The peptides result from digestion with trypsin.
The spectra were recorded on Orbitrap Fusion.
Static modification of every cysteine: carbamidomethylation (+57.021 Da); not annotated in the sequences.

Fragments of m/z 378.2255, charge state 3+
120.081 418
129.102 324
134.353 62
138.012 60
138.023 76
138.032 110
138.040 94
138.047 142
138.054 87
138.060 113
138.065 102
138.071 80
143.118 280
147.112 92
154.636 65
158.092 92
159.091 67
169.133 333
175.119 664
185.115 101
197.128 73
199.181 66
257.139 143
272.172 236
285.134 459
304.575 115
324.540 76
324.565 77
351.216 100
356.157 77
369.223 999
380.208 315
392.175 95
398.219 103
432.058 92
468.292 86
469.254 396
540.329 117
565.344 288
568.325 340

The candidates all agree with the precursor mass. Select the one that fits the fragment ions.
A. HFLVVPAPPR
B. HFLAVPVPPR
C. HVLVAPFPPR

B; HFLAVPVPPR. Matched b and y ions by option: 6 for A, 10 for B and 4 for C.

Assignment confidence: 99%
Peak labels: 120.081: imm(F); 158.092: y1-NH3; 169.133: int VP-CO; 175.119: y1; 185.115: y3²⁺; 197.128: int VP; 257.139: a2; 272.172: y2; 285.134: b2; 351.216: y3-H2O; 369.223: y3; 380.208: b3-H2O; 398.219: b3; 468.292: y4; 469.254: b4; 540.329: a5; 565.344: y5; 568.325: b5